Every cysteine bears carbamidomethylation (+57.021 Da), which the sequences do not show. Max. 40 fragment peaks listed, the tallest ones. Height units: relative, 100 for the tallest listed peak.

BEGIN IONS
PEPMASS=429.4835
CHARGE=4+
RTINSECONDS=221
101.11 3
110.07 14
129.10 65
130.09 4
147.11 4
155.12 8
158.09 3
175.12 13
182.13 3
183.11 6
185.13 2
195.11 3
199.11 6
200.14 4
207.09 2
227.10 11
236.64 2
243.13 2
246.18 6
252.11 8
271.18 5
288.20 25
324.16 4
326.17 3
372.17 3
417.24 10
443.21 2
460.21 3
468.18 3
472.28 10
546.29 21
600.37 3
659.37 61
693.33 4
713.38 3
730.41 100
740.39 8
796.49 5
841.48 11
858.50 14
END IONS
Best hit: HNSEKPPEPVKPEVK
Certainty: 0.90
Molecular formula: C76H123N21O24
Calculated mass: 1713.9050 Da
Error: -0.1 ppm
Explained intensity: 29%
Bonds covered: 8 of 14
Interpreted peaks:
y(1) 147.11
y(2) 246.18
y(4) 472.28
y(4)(2+) 236.64
y(5) 600.37
y(7) 796.49
b(2) 252.11
b(4) 468.18
b(6) 693.33
b(8)(2+) 460.21
y(1)-18 129.10
y(1)-17 130.09
K immonium 101.11
H immonium 110.07

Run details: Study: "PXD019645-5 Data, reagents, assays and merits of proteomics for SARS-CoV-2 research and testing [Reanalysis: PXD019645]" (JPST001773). Enzyme: trypsin. The instrument was Orbitrap Fusion Lumos.